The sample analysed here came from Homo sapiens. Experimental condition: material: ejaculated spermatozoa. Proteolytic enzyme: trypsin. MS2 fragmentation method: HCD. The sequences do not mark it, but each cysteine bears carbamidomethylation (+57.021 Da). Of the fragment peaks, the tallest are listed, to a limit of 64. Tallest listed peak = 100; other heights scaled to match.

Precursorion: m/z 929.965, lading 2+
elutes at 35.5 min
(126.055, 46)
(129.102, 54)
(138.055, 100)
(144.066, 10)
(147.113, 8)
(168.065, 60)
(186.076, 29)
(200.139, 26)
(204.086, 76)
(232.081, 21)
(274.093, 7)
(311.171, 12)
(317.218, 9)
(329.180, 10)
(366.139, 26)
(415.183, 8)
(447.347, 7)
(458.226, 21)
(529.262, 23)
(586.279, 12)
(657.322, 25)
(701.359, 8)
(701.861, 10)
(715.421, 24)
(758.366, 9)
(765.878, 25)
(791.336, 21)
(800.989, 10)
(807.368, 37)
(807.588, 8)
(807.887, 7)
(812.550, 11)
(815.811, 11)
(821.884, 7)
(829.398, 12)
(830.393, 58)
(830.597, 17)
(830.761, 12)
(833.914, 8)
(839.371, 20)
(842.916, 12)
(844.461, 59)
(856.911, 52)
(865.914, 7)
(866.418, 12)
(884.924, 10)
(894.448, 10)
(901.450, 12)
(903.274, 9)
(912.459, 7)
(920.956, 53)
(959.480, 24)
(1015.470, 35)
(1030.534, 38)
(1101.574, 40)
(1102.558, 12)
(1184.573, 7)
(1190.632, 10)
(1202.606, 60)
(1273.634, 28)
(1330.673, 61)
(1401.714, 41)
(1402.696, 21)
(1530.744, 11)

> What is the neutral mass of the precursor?
1857.915 Da; that is (m/z − 1.00728) times 2.

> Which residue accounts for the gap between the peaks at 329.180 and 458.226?
The step is 129.046; glutamate (E) has residue mass 129.043 and matches it.

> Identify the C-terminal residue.
Lysine (K)

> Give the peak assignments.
[(147.113, "y1 +K"), (317.218, "y3 +AV"), (715.421, "y7"), (844.461, "y8 +E"), (959.480, "y9 +D"), (1030.534, "y10 +A"), (1101.574, "y11 +A"), (1202.606, "y12 +T"), (1273.634, "y13 +A"), (1330.673, "y14 +G"), (1401.714, "y15 +A"), (701.359, "y15²⁺"), (1530.744, "y16 +E"), (765.878, "y16²⁺"), (830.393, "y17²⁺ +E"), (894.448, "y18²⁺ +K"), (200.139, "b2 +AK"), (329.180, "b3 +E"), (458.226, "b4 +E"), (529.262, "b5 +A"), (586.279, "b6 +G"), (657.322, "b7 +A"), (758.366, "b8 +T"), (829.398, "b9 +A"), (1015.470, "b11 +AD"), (807.368, "b17²⁺"), (856.911, "b18²⁺ +V"), (129.102, "y1-H2O"), (821.884, "y17-NH3²⁺"), (311.171, "b3-H2O"), (920.956, "parent-H2O²⁺"), (701.861, "y15²⁺+i")]

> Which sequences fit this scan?
AKEEAGATAADEGRGQAVK
P(correct): 99%

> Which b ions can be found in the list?
b2, b3, b4, b5, b6, b7, b8, b9, b11, b17 and b18.

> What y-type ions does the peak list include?
y1, y3, y7, y8, y9, y10, y11, y12, y13, y14, y15, y16, y17 and y18.

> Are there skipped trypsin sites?
Yes: after K2 and R14 (2 in all).